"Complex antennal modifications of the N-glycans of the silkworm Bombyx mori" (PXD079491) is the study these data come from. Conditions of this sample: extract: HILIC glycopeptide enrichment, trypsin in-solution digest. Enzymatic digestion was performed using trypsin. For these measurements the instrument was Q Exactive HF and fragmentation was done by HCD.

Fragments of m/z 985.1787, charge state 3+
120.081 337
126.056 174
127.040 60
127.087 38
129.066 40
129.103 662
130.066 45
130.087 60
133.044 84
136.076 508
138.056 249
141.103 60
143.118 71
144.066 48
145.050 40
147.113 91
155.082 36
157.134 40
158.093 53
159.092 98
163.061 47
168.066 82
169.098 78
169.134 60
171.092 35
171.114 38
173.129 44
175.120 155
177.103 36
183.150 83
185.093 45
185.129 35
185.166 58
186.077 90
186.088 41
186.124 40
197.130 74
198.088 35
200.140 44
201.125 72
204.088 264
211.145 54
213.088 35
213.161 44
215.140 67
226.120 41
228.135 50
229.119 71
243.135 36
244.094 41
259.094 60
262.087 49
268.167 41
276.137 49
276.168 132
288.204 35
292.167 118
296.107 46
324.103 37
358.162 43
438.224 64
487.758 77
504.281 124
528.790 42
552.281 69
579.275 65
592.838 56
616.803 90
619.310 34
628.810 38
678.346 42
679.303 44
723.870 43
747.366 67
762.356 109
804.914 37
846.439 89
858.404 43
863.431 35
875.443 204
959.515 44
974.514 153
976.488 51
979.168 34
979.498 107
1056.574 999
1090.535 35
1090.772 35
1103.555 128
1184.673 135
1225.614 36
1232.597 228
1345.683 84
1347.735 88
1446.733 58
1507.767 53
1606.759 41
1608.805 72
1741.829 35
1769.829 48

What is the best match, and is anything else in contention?
RQESFNIVEEITC[Carbamidomethyl]YKPIVQDVETR
Chance of being right: 0.99
Could also be: none close

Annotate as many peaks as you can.
1056.574,y9
136.076,imm(Y)
120.081,imm(F)
1232.597,b10
875.443,b7
175.120,y1
974.514,b8
1184.673,y10
276.168,y2
1103.555,b9
504.281,y4
292.167,int(YK)
762.356,b6
979.498,precursor-17^3+
616.803,b10^2+
846.439,y7
1347.735,y11
1345.683,b11
133.044,imm(C(cam))
183.150,int(PI-28)
487.758,b8^2+
197.130,int(IT-18)
201.125,int(VE-28)
1608.805,y13
229.119,int(VE)
552.281,b9^2+
747.366,y6
215.140,int(IT)
438.224,b7^2+
259.094,int(EE)
185.166,int(IV-28)
1446.733,b12
592.838,y10^2+
211.145,int(PI)
158.093,y1-17
1507.767,y12
228.135,int(NI)
262.087,int(TC[Carbamidomethyl])
1769.829,b14
296.107,int(C[Carbamidomethyl]Y-28)
959.515,y8
200.140,int(NI-28)
213.161,int(IV)
723.870,b12^2+
358.162,int(VEE)
528.790,y9^2+
1606.759,b13
244.094,int(QD)
324.103,int(C[Carbamidomethyl]Y)
804.914,y13^2+
243.135,int(EI)
1225.614,b20^2+
1741.829,a14
619.310,y5
979.168,precursor-18^3+

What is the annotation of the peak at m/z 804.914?
The m/z 804.914 peak is y13^2+, meaning the last 13 residues (TCYKPIVQDVETR), charge 2+.

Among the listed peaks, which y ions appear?
y1, y2, y4, y5, y6, y7, y8, y9, y10, y11, y12 and y13.

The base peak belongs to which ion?
Assignment for m/z 1056.574: y9, i.e. the last 9 residues (PIVQDVETR), charge 1+.